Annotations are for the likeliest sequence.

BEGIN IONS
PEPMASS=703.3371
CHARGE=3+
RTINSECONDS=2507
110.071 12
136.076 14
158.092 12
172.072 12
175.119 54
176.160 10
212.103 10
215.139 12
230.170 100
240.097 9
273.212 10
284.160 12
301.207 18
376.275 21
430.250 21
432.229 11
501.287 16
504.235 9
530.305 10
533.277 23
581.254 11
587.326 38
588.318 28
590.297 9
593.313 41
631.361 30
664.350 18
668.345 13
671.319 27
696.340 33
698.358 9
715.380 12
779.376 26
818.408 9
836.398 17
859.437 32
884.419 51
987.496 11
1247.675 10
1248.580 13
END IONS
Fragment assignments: [(158.092, "y1-NH3"), (172.072, "internal GGG"), (175.119, "y1"), (230.170, "intact tag"), (530.305, "y6"), (587.326, "y7"), (593.313, "b3"), (664.350, "b4"), (698.358, "y8-NH3"), (715.380, "y8"), (779.376, "b5"), (836.398, "b6"), (859.437, "y10"), (987.496, "y12")]
Candidate: [TMT6plex]-FTDADGNGNGAGSQGGGVAAR [confident]
Modifications: a TMT 6/10/11-plex tag on the N-terminus; Calculated monoisotopic mass: 2106.9882 Da; Intensity explained: 47%; Observed mass: 2106.989 Da

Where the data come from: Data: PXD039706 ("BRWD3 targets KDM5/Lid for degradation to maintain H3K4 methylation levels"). Organism: Drosophila melanogaster. Conditions of this sample: material: embryos; time: 18-24 h after egg laying; extract: anti-HA immunoprecipitation; mixed conditions: BRWD3-HA IP and Oregon-R control IP, 3 replicates each. Peptides were generated by digestion with trypsin. Peptides were fragmented with HCD and the spectra were recorded on Orbitrap Fusion.